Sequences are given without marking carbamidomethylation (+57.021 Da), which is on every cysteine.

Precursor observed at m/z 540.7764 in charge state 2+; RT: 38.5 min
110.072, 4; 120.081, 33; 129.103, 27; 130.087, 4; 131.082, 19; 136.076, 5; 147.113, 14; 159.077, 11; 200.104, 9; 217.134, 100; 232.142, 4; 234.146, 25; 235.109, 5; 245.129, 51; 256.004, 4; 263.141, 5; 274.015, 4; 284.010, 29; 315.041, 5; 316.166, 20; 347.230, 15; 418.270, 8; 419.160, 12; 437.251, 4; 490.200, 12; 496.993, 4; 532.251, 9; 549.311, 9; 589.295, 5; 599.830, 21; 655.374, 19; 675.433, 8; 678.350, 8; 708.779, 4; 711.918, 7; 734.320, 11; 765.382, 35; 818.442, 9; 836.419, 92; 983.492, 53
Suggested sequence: PFASEMAISK, probability 99%
Modified residues: none
Monoisotopic mass: 1079.5321 Da
Precursor mass error: +5.7 ppm
Share of listed intensity explained: 77%
Bond coverage: 9 of 9
Source protein: Dual specificity protein phosphatase 6 (DUSP6, Q16828)
Organism: Homo sapiens
Interpreted peaks:
| m/z | ion |
|---|---|
| 147.113 | y1 +K |
| 234.146 | y2 +S |
| 347.230 | y3 +I |
| 418.270 | y4 +A |
| 549.311 | y5 +M |
| 678.350 | y6 +E |
| 765.382 | y7 +S |
| 836.419 | y8 +A |
| 983.492 | y9 +F |
| 245.129 | b2 +PF |
| 316.166 | b3 +A |
| 532.251 | b5 +SE |
| 734.320 | b7 +MA |
| 129.103 | y1-H2O |
| 130.087 | y1-NH3 |
| 217.134 | a2 |
| 131.082 | internal AS-CO |
| 159.077 | internal AS |
| 419.160 | internal ASEM |
| 120.081 | imm(F) |

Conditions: The origin of the sample is Homo sapiens. Fragmentation = HCD.